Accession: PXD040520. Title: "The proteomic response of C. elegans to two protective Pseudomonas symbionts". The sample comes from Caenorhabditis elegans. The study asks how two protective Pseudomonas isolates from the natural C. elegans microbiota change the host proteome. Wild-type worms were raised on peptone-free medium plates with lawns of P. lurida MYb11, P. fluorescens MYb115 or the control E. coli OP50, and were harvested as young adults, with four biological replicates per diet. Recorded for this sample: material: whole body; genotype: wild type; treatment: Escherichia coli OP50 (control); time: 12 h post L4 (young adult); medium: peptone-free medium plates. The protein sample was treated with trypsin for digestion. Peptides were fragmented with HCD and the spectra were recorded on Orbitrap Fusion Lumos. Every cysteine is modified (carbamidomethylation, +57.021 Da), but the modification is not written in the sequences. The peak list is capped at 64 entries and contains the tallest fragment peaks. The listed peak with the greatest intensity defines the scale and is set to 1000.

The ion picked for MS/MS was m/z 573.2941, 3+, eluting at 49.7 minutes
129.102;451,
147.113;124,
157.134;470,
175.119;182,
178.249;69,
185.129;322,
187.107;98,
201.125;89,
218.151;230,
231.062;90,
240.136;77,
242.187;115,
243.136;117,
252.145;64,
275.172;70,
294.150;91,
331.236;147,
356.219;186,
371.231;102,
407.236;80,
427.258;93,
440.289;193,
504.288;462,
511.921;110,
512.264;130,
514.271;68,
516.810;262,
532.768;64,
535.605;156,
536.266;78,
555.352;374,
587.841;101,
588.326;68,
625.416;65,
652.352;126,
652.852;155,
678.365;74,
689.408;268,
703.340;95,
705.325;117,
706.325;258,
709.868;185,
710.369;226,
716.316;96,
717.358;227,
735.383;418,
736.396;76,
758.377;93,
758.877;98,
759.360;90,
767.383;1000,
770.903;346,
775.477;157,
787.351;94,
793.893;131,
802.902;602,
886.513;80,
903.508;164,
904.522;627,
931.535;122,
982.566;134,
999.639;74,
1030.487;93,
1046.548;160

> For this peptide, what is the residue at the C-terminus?
Lysine, written K.

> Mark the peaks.
147.113 y1 +K; 294.150 y2 +M(ox); 407.236 y3 +L; 504.288 y4 +P; 689.408 y6 +GK; 931.535 y8 +LE; 1046.548 y9 +D; 652.352 y11++ +EK; 709.868 y12++ +D; 767.383 y13++ +N(deam); 511.921 y13+++; 802.902 y14++ +A; 535.605 y14+++; 185.129 b2 +LA; 787.351 b7; 129.102 y1-H2O; 440.289 y4-CH4SO; 982.566 y9-CH4SO; 735.383 y13-CH4SO++; 758.377 y13-H2O++; 758.877 y13-NH3++; 770.903 y14-CH4SO++; 793.893 y14-H2O++; 157.134 a2; 759.360 a7; 652.852 y11++ iso1; 710.369 y12++ iso1

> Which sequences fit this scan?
{"LAN(deam)DEKDLEGKPLM(ox)K": 0.98}